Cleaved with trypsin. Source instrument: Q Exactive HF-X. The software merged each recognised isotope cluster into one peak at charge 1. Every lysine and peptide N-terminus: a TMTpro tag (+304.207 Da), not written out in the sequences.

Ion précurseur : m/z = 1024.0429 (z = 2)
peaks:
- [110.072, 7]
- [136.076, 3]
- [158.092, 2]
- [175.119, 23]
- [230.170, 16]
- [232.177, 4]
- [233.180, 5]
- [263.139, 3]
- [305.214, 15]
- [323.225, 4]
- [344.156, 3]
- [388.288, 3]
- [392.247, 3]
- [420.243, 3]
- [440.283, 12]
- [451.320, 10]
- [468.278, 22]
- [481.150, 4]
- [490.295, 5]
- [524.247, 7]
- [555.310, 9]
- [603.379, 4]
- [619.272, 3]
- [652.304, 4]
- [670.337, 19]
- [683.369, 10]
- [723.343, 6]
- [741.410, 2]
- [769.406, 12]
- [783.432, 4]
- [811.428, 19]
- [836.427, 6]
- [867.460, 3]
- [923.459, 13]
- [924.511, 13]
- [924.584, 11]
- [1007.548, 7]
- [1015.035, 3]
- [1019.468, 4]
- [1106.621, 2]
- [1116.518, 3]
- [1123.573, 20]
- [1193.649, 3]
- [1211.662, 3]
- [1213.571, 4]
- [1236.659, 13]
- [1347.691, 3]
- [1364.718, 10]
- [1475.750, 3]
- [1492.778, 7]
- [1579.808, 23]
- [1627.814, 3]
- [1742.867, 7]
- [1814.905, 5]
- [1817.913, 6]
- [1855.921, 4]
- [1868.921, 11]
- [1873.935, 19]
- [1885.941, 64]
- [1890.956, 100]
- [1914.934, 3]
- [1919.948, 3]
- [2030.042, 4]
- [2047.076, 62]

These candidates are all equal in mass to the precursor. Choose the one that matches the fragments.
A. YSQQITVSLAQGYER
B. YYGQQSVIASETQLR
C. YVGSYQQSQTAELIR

A

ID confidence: 99%
Peak labels:
parent	2047.08
y1	175.12
y14	1579.81
b1	468.28
y10	1123.57
b4	811.43
cleaved tag	305.21
b5	924.51
y8	923.46
y11	1236.66
a1	440.28
y12	1364.72
b3	683.37
b2	555.31
y13	1492.78
b6-H2O	1007.55
y4	524.25
y6	723.34
y7	836.43
y5	652.30
a4	783.43
b8-H2O	1193.65
b8	1211.66
Y immonium	136.08
y12-NH3	1347.69
y13-NH3	1475.75
parent-H2O++	1015.04
internal SQQ	344.16
b7-H2O	1106.62
y1-NH3	158.09